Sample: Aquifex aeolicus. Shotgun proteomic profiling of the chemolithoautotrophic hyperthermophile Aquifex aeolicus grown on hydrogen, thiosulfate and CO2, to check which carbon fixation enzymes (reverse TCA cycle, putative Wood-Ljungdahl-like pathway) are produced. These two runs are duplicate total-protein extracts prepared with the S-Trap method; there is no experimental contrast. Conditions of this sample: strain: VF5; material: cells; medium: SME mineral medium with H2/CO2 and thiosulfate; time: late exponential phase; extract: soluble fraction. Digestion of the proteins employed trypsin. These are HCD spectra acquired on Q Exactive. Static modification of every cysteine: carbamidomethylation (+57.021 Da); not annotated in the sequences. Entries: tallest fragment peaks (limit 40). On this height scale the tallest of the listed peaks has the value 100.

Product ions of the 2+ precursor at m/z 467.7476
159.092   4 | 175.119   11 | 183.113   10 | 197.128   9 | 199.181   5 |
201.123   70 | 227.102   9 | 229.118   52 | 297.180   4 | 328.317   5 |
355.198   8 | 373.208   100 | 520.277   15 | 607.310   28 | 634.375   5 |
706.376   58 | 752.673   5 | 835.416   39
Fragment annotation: 373.208 = y3 +PEK, 520.277 = y4 +F, 607.310 = y5 +S, 706.376 = y6 +V, 835.416 = y7 +E, 229.118 = b2 +VE, 355.198 = y3-H2O, 201.123 = a2, 227.102 = internal-PE
Suggested sequence: VEVSFPEK
Confidence: confident
Modified residues: none; Calculated mass: 933.4807 Da; Mass error: -0.1 ppm; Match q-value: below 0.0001; Order not fixed by the main ion series: P6-K8